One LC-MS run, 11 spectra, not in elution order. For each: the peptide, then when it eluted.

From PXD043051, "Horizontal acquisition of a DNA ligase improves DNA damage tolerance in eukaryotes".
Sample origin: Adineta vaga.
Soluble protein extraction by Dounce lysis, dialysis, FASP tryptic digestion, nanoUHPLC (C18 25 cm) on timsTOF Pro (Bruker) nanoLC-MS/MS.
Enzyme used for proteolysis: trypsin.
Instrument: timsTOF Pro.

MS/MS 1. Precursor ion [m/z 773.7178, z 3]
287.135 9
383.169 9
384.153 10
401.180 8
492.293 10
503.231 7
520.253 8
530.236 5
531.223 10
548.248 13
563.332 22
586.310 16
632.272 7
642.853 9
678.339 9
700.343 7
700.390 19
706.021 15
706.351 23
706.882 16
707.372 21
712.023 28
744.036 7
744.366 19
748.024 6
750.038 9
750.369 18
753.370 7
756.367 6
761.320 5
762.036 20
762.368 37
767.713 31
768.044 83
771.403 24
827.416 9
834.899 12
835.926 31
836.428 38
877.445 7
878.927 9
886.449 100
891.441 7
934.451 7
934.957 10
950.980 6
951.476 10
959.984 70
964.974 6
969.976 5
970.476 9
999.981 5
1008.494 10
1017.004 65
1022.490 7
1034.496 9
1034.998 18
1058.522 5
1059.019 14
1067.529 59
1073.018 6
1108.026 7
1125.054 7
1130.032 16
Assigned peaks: y14 2+ 886.449, precursor-NH3 3+ 768.044, y15 2+ 959.984, y16 2+ 1017.004, y17 2+ 1067.529, y13 2+ isotope 836.428, precursor-H2O 3+ 767.713, y13 2+ 835.926, y17 3+ 712.023, y12 2+ 771.403, y5 563.332, y6 700.390, y18 3+ isotope 750.369, y11 2+ 706.882, y9 2+ 586.310, y17-NH3 2+ 1059.019, b5 548.248, y16-NH3 2+ 1008.494, y4 492.293, b4-NH3 384.153, y15-NH3 2+ 951.476, b5-NH3 531.223, y18 3+ 750.038, b4-H2O 383.169, y13-NH3 2+ 827.416, b3 287.135, y16 3+ 678.339, y10 2+ 642.853, a5 520.253, b4 401.180, b6-NH3 632.272, y14-H2O 2+ 877.445, b18 2+ 1073.018, y15-H2O 2+ 950.980, b5-H2O 530.236, y17-H2O 2+ 1058.522
Best hit: ANTNFTEEQIREWHAGFLR
Reliability: 99%
RT: 57.4 min

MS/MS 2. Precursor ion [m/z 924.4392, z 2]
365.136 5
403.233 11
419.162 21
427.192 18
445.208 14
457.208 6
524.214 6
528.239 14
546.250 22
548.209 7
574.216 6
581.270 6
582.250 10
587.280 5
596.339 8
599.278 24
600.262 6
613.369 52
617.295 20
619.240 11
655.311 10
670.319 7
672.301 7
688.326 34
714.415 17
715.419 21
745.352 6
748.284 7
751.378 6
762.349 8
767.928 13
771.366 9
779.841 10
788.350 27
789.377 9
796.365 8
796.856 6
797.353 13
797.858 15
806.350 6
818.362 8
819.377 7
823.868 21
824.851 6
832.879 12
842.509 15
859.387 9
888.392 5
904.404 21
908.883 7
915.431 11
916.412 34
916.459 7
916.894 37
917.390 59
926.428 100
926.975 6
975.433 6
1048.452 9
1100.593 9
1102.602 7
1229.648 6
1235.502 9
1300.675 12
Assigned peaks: y5 613.369, b4 419.162, y6 714.415, y7 842.509, y11 1300.675, precursor-H2O 2+ 915.431, y3 403.233, b6 619.240, b11 1235.502, y9 1100.593, y5-NH3 596.339, b5 548.209, b7 748.284, y10 1229.648
Best hit: SEMAEAEEEKTPLQQK
Reliability: 99%
RT: 26.9 min

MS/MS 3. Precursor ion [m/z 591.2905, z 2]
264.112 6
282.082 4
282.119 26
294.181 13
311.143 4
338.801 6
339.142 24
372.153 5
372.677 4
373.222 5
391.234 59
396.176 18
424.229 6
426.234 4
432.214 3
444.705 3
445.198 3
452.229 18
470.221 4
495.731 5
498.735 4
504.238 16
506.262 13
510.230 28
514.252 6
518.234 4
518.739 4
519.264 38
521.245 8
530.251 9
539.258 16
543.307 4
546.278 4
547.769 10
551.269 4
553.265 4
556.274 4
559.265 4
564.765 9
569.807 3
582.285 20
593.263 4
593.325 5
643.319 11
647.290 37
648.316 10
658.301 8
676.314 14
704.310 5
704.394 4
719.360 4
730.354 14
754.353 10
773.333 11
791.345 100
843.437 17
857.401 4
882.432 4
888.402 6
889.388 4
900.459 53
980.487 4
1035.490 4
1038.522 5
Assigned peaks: b8 791.345, y3 391.234, y8 900.459, y9 2+ 519.264, b3 282.119, b4 339.142, precursor-H2O 2+ 582.285, b8 2+ 396.176, b5 452.229, y7 843.437, b6 539.258, y6 730.354, b7 676.314, y2 294.181, y4 506.262, b8-H2O 773.333, y5 643.319, y10 2+ 547.769, b7-H2O 658.301, b6-H2O 521.245, a5 424.229, b3-H2O 264.112, b9 888.402, y3-H2O 373.222, b10 2+ isotope 518.739, b10 2+ 518.234, b9 2+ 444.705
Best hit: SGHGLSHDPFK
Reliability: 99%
RT: 10.1 min

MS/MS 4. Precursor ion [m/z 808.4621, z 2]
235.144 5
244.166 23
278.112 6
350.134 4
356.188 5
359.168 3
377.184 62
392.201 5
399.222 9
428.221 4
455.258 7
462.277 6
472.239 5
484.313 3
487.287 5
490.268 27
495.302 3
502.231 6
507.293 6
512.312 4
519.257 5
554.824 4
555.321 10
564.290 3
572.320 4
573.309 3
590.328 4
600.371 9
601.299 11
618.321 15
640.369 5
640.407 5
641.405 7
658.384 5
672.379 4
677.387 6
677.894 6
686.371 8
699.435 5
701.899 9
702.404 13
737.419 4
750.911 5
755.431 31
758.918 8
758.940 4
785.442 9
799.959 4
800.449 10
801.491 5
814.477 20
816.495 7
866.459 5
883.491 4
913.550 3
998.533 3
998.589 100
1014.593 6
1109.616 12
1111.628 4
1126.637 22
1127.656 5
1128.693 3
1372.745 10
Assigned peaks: y9 998.589, b3 377.184, b4 490.268, y2 244.166, y10 1126.637, b5 618.321, y10-NH3 1109.616, b5-NH3 601.299, b12 1372.745, y10-NH3 2+ 555.321, int PTTV 399.222, y5 600.371, y13 2+ 758.918, y12 2+ isotope 677.894, int YN 278.112, y12 2+ 677.387, y4 487.287, y6 699.435, int YNLQ 519.257, a2 235.144, b10-H2O 1111.628, a5 590.328, y10-H2O 2+ 554.824, b9-H2O 998.533, b3-H2O 359.168
Best hit: VYNLQPTTVLKDPK
Reliability: 99%
RT: 42.5 min

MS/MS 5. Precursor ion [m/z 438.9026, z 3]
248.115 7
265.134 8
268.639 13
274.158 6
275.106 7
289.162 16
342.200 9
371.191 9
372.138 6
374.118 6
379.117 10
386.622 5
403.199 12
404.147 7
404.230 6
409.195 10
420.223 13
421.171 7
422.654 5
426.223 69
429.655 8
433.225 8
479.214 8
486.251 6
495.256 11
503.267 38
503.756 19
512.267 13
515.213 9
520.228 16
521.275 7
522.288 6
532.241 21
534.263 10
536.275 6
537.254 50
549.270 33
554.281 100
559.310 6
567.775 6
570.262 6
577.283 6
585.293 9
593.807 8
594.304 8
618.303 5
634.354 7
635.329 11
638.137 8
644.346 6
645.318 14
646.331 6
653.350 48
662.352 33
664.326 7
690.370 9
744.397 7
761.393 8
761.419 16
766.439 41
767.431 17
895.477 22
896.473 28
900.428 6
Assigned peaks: y4 554.281, y3 426.223, y4-NH3 537.254, y5 653.350, y6 766.439, y8-H2O 2+ 503.267, b4 549.270, b5 662.352, y7 895.477, b4-NH3 532.241, y8-NH3 2+ 503.756, b6 761.419, y2 289.162, b5-NH3 645.318, y8 2+ 512.267, b3 420.223, b3-NH3 403.199, y3-NH3 409.195, int QEL 371.191, y9-NH3 2+ 585.293, int ELV 342.200, y9 2+ isotope 594.304, y9 2+ 593.807, precursor-NH3 3+ 433.225, a4 521.275, int YQE 421.171, b6-NH3 744.397, a5 634.354, b5-H2O 644.346, b2-H2O 274.158
Best hit: KYQELVQHNR
Reliability: 99%
RT: 6.0 min

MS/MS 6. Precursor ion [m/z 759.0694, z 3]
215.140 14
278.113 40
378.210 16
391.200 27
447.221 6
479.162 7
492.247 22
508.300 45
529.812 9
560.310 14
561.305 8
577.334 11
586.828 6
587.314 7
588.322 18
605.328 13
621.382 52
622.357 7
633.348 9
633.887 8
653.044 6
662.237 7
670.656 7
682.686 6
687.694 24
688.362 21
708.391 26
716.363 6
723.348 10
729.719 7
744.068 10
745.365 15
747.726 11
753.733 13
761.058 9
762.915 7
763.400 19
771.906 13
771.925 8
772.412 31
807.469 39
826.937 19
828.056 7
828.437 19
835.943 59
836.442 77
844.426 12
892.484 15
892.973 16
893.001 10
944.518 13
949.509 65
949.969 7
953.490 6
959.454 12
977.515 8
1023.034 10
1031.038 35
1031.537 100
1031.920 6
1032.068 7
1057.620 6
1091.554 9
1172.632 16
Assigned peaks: y13 2+ isotope 836.442, y15 2+ 949.509, y13 2+ 835.943, y5 621.382, y4 508.300, int YN 278.113, y6 807.469, y16 2+ 1031.038, int LYN 391.200, y16 3+ 687.694, b4 492.247, y12-NH3 2+ 763.400, y13-H2O 2+ 826.937, y9 1172.632, b3 378.210, y14 2+ 892.484, b2 215.140, y12 2+ 771.906, b5 605.328, y7 944.518, b7-NH3 844.426, a5 577.334, b5-H2O 587.314, y12-H2O 2+ 762.915, b6-NH3 716.363, y8 1057.620, y9 2+ 586.828
Best hit: TLYNIQQELDLHWIPVHR
Reliability: 99%
RT: 76.9 min

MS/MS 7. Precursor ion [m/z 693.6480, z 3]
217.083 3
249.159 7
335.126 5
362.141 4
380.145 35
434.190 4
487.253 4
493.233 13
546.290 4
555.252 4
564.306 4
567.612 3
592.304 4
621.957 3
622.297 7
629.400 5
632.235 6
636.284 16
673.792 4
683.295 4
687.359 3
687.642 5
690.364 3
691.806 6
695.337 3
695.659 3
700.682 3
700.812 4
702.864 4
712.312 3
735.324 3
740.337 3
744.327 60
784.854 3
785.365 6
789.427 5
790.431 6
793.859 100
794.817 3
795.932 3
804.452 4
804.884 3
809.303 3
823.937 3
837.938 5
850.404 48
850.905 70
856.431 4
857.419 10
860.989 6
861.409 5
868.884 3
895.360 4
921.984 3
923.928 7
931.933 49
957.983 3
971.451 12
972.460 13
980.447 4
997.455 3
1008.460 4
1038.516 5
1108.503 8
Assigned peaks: y12 2+ 793.859, y13 2+ isotope 850.905, y11 2+ 744.327, y14 2+ 931.933, y13 2+ 850.404, b3 380.145, y9 2+ 636.284, b4 493.233, b8 isotope 972.460, b8 971.451, b9 1108.503, y10-H2O 2+ 691.806, precursor-H2O 3+ 687.642, y4 546.290, b5 592.304, a5 564.306, b3-H2O 362.141, y10 2+ 700.812, y6 856.431, b2 217.083, y11-H2O 2+ 735.324, y12-H2O 2+ 784.854
Best hit: SEYIVSEYHDYFEEIR
Reliability: 99%
RT: 68.4 min

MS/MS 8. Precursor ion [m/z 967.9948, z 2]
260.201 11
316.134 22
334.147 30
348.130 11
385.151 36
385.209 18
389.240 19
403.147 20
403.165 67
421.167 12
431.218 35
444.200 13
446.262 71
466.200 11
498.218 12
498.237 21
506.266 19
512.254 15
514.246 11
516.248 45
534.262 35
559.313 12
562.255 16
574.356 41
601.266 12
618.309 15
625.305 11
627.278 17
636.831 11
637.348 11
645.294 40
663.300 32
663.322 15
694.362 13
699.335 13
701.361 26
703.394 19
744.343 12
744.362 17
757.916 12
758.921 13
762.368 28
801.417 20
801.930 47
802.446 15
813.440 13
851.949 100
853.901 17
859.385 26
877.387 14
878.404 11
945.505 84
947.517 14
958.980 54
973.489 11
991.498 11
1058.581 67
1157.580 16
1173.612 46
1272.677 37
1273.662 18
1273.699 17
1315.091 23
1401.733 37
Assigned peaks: y15 2+ 851.949, y8 945.505, y4 446.262, b4-H2O 403.165, y9 1058.581, precursor-H2O 2+ 958.980, y10 1173.612, b5-H2O 516.248, y5 574.356, b6-H2O 645.294, y11 1272.677, y12 1401.733, b5 534.262, b6 663.300, b3 334.147, b7 762.368, b8-H2O 859.385, y12 2+ 701.361, b3-H2O 316.134, y14 2+ 801.417, y6 703.394, y3 389.240, a5 506.266, b7-H2O 744.362, b8 877.387, y7-H2O 813.440, y13 2+ 757.916, b4 421.167, y2 260.201, y11 2+ 636.831
Best hit: TMTSIEVDINQEKGEIK
Reliability: 99%
RT: 47.7 min

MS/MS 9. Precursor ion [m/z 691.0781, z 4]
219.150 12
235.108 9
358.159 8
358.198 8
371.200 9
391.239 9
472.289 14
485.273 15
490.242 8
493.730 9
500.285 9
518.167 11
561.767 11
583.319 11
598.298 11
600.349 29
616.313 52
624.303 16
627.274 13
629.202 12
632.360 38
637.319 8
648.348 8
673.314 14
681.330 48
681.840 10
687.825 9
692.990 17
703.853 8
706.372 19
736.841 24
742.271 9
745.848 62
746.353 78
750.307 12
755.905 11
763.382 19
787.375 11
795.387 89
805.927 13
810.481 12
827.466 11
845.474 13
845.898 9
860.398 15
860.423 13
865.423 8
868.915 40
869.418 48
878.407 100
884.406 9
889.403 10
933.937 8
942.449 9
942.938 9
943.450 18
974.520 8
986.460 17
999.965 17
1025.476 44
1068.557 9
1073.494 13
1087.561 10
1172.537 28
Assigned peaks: b8 878.407, y13 2+ 795.387, b7-NH3 746.353, y12 2+ 745.848, b6 616.313, y14 2+ isotope 869.418, y11 2+ 681.330, b9 1025.476, y14 2+ 868.915, y5 632.360, b10 1172.537, y12-H2O 2+ 736.841, b7 763.382, y16 2+ 999.965, y10 2+ 624.303, b8-H2O 860.398, y7 845.474, y17 2+ 1073.494, y7-H2O 827.466, int ENC[Carbamidomethyl]N 518.167, b6-H2O 598.298, y9 1087.561, y15 2+ 942.449, int EID 358.159, y15-NH3 2+ 933.937
Best hit: KPATAM[Oxidation]FDFFVENC[Carbamidomethyl]NQNVEIDKK
Reliability: 95%
RT: 67.0 min

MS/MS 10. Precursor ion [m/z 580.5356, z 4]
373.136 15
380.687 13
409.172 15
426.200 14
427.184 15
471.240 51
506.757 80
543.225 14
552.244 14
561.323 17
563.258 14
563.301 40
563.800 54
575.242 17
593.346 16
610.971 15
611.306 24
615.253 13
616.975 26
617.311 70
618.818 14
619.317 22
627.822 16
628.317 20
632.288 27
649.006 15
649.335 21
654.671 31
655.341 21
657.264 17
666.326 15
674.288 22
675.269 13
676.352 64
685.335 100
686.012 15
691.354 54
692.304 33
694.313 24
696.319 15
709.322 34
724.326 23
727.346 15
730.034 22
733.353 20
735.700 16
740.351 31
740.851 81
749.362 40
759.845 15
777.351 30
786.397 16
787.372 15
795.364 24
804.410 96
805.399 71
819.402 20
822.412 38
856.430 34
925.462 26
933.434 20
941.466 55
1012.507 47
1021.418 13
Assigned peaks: y12 2+ 685.335, y7 804.410, y13-NH3 2+ 740.851, y9 2+ 506.757, y6 676.352, y8 941.466, y10 2+ isotope 563.800, y8 2+ 471.240, y9 1012.507, y13 2+ 749.362, y10 2+ 563.301, b7 822.412, b6 709.322, y15 2+ 856.430, b6-NH3 692.304, y17 3+ 654.671, y13-H2O 2+ 740.351, y16 3+ 616.975, y5 561.323, y7-H2O 786.397, y11 2+ 627.822, int QDE 373.136, y11-H2O 2+ 618.818
Best hit: DNQIHTLQDEIAHQDETIAK
Reliability: 99%
RT: 52.5 min

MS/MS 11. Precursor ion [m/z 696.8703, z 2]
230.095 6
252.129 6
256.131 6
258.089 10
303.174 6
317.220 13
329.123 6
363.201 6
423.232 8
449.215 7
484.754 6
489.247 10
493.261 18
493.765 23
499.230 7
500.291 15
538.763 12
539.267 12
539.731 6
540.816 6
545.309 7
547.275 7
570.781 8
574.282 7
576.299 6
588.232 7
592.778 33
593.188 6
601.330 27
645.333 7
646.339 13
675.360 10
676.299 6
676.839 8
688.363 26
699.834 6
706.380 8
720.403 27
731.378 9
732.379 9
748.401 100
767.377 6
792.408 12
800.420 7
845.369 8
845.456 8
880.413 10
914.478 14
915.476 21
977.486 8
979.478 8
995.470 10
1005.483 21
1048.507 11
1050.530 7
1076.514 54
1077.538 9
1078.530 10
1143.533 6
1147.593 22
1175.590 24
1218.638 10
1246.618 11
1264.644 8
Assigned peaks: b6 748.401, b9 1076.514, b5 601.330, a6 720.403, precursor-NH3 2+ 688.363, b10 1175.590, a10 1147.593, b8 1005.483, b4 500.291, y3 317.220, b9 2+ isotope 539.267, b9 2+ 538.763, y7 792.408, b11 1246.618, int PC[Carbamidomethyl] 258.089, y11-H2O 1218.638, b6-NH3 731.378, a8 977.486, b7 845.456, b7 2+ 423.232, int PC[Carbamidomethyl]AVA 499.230, y6 645.333, int PC[Carbamidomethyl]-CO 230.095
Best hit: RTIETFPC[Carbamidomethyl]AVAK
Reliability: 99%
RT: 30.0 min